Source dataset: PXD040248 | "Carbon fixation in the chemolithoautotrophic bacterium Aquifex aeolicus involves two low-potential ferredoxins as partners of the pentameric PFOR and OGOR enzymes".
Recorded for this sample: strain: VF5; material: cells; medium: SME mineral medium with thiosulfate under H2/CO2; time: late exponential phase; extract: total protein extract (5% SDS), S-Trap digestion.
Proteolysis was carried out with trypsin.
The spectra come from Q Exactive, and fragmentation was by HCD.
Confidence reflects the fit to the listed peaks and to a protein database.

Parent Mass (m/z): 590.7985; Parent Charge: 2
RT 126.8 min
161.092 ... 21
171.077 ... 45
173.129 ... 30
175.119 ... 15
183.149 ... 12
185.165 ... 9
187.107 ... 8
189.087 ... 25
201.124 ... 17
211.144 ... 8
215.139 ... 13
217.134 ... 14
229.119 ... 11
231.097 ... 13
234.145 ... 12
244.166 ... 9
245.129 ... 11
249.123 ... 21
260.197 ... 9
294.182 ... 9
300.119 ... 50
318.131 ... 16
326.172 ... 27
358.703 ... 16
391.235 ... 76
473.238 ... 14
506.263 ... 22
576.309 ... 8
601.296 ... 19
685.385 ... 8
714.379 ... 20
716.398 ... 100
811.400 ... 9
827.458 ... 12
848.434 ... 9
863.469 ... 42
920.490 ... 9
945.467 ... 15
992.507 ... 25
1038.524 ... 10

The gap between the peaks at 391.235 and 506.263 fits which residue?
Taking the difference yields 115.028, in agreement with aspartate (D), residue mass 115.027.

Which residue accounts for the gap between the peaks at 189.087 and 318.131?
The match is glutamate (E): gap 129.044, residue mass 129.043.

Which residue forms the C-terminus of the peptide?
Lysine (K).

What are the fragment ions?
161.092 = a2, 171.077 = b2-H2O, 183.149 = PI-CO internal, 189.087 = b2, 201.124 = ID-CO internal, 211.144 = PI internal, 217.134 = FP-CO internal, 229.119 = ID internal, 231.097 = TE internal, 245.129 = FP internal, 294.182 = y2, 300.119 = b3-H2O, 318.131 = b3, 326.172 = PID internal, 358.703 = y6(2+), 391.235 = y3, 473.238 = FPID internal, 506.263 = y4, 716.398 = y6, 863.469 = y7, 992.507 = y8

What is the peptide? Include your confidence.
STEFPIDPFK
Certainty: 0.99
Runners-up: nothing close